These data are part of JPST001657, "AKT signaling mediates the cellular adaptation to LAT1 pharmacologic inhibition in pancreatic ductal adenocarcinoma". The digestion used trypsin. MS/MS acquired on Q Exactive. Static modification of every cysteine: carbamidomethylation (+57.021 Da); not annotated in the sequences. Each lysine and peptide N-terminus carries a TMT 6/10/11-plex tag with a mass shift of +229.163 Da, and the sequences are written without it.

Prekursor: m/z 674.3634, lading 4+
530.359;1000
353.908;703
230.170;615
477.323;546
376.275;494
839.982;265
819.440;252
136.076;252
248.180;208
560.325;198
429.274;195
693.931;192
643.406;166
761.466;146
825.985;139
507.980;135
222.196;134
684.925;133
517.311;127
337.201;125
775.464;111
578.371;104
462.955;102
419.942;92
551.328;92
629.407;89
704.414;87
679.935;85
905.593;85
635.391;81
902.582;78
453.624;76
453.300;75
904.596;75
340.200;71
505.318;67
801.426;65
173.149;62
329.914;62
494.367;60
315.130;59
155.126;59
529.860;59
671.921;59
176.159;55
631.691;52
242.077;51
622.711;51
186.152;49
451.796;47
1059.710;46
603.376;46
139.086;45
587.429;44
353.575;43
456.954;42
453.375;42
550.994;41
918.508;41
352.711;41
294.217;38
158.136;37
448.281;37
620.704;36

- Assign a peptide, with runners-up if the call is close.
  KKDPETYEVDS[+79.9663]GTTK
Conf.: almost certain, 99%
Lower-ranked matches: n/a

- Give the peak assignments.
  y1+ (376.275); y2+ (477.323); y3+ (578.371); y4+ (635.391); b1+ (587.429); b1++ (294.217); b3+ (1059.710); b3++ (530.359); b3+++ (353.908); b5++ (643.406); b5+++ (429.274); b6++ (693.931); b6+++ (462.955); b7++ (775.464); b7+++ (517.311); b8++ (839.982); b8+++ (560.325); b10+++ (631.691); y5-H3PO4+ (704.414); y5-H3PO4++ (352.711); y6-H3PO4+ (819.440); y7-H3PO4+ (918.508); b6-H2O++ (684.925); imm. Y (136.076); cleaved tag (230.170)

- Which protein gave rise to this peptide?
  DNA-directed RNA polymerase I subunit RPA43 (POLR1F, Q3B726), residues 232 to 246.

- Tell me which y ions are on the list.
  y1, y2, y3 and y4.

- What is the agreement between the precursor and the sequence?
  Theory gives m/z 674.3657; the error is then -3.4 ppm.